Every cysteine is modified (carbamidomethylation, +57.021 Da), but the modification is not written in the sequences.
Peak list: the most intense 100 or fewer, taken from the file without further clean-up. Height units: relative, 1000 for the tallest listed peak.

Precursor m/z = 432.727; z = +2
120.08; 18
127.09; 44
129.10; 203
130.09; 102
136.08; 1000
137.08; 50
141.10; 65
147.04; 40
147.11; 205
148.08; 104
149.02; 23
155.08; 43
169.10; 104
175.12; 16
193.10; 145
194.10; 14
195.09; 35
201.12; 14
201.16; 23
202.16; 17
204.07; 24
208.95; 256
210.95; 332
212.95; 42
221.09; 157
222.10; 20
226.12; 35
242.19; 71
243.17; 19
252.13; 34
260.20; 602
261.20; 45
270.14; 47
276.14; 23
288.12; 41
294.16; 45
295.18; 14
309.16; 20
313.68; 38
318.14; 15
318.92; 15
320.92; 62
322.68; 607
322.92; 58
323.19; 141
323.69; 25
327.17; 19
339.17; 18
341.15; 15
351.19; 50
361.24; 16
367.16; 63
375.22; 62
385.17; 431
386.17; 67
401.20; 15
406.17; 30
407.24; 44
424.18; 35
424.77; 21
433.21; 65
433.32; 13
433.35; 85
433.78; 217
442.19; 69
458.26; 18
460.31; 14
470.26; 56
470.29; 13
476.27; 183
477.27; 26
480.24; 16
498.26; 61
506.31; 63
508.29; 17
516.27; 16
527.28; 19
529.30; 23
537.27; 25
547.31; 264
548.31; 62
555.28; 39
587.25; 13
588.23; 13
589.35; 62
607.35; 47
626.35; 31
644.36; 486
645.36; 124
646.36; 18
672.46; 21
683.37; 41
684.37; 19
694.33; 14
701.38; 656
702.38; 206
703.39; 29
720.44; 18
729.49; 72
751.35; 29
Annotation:
136.08,immonium Y
701.38,y7
322.68,y6^2
260.20,y2
644.36,y6
385.17,internal-PATD
547.31,y5
702.38,y7 iso1
147.11,y1
129.10,y1-18
476.27,y4
221.09,b2
193.10,a2
323.19,y6^2 iso1
645.36,y6 iso1
169.10,internal-PA
130.09,y1-17
242.19,y2-18
386.17,internal-PATD iso1
141.10,internal-PA-28
548.31,y5 iso1
375.22,y3
498.26,internal-PATDL
351.19,y7^2
137.08,immonium Y iso1
270.14,internal-PAT
261.20,y2 iso1
127.09,internal-GP-28
155.08,internal-GP
288.12,internal-ATD
683.37,y7-18
313.68,y6-18^2
226.12,internal-GPA
252.13,internal-PAT-18
626.35,y6-18
703.39,y7 iso2
477.27,y4 iso1
323.69,y6^2 iso2
529.30,y5-18
222.10,b2 iso1
684.37,y7-18 iso1
327.17,internal-GPAT
243.17,y2-17
458.26,y4-18
646.36,y6 iso2
401.20,internal-ATDL
318.14,b3
194.10,a2 iso1
587.25,b6-18
Sequence: YGPATDLK - almost certain
Formula: C39H61N9O13
Monoisotopic mass: 863.4389 Da
Intensity explained: 74%
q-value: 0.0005
Protein match: FAD:protein FMN transferase (JH395_10775, A0A0G9FAE9)
Residues: 363-370
Precursor neutral mass: 863.439 Da
Stretches of unproven order: none

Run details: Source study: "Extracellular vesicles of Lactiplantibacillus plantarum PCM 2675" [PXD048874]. The proteins underwent trypsin digestion. Mass spectrometer used: Q Exactive HF.